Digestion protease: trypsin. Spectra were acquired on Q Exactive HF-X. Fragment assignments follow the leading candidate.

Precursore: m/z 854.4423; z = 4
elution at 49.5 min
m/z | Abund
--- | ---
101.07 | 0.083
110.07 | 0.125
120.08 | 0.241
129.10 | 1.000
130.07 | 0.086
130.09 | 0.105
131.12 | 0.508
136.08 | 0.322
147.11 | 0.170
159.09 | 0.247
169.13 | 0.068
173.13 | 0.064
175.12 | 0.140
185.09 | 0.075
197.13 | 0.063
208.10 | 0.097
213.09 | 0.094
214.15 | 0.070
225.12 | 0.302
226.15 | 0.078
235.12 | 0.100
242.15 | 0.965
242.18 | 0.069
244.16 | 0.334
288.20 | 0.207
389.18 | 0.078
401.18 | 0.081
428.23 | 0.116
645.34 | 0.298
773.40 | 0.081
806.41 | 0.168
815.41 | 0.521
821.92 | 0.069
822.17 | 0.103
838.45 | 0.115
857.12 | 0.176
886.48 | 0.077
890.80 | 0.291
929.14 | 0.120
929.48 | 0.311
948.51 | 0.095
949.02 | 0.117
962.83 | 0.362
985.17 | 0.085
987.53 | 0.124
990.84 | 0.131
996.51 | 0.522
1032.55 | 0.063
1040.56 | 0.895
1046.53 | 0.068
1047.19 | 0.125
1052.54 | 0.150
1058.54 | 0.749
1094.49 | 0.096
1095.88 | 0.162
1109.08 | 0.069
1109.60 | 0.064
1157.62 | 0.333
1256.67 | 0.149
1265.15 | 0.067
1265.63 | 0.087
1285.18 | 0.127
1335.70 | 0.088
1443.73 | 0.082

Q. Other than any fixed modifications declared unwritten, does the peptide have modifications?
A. Negative.

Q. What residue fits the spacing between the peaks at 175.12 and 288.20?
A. A difference of 113.08 is observed; it matches leucine or isoleucine (L/I), residue mass 113.08.

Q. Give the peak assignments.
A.
b2 242.15
y19++ 1040.56
y29+++ 1058.54
y28+++ 996.51
y27+++ 962.83
y21++ 1157.62
y26+++ iso1 929.48
b2-NH3 225.12
y5 645.34
y25+++ 890.80
W immonium 159.09
y2 288.20
y24+++ 857.12
y23++ 1256.67
y1 175.12
y24++ 1285.18
H immonium 110.07
y8 987.53
y26+++ 929.14
b3 428.23
int(PH) 235.12
y17++ 948.51
y25++ 1335.70
Q immonium 101.07
y27++ 1443.73
y6 773.40
int(WTT) 389.18
y7 886.48
int(PS) 185.09
a2 214.15
y20++ 1109.08
int(PV-CO) 169.13
b24++ 1265.15
int(PV) 197.13

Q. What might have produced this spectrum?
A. LQWTTDTGPTPHPSPSRPVSATITLQPMEIR (very high)

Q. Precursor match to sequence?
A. Calculation gives m/z 854.4423, hence an error of 0.0 ppm.